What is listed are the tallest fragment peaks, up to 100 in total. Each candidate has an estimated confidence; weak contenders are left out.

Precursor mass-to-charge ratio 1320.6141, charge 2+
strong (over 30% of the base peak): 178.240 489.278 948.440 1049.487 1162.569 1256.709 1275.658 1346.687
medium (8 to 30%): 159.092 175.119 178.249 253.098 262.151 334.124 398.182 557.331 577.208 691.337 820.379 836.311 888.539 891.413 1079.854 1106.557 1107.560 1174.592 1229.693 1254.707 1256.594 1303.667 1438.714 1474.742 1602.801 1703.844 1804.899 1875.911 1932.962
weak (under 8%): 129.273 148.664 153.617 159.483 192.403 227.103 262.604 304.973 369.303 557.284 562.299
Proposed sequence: WM[+15.9949]NEMGATTQQAIITGAESDNISR
Match confidence: 0.35
Close rivals: WM[+15.9949]NEMGATTQQAIITGAESDNLSR (confidence 0.35); W[+15.9949]MNEMGATTQQAIITGAESDNISR (confidence 0.20)
Neutral mass: 2639.214 Da
Assignments (top candidate):
- immonium W, 159.092
- y1, 175.119
- y2, 262.151
- b2, 334.124
- y4, 489.278
- b4, 577.208
- y6, 691.337
- y7, 820.379
- b7, 836.311
- y8, 891.413
- y9, 948.440
- y10, 1049.487
- y11, 1162.569
- y12, 1275.658
- y13, 1346.687
- y14, 1474.742
- y15, 1602.801
- y16, 1703.844
- y17, 1804.899
- y19, 1932.962

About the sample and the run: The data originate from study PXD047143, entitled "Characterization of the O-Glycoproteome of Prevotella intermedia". The sample material stems from Prevotella intermedia ATCC 25611 = DSM 20706. The sample: strain: ATCC 25611. The enzyme used for digestion was trypsin. Tandem mass spectra were obtained on Orbitrap Fusion Lumos by means of HCD fragmentation.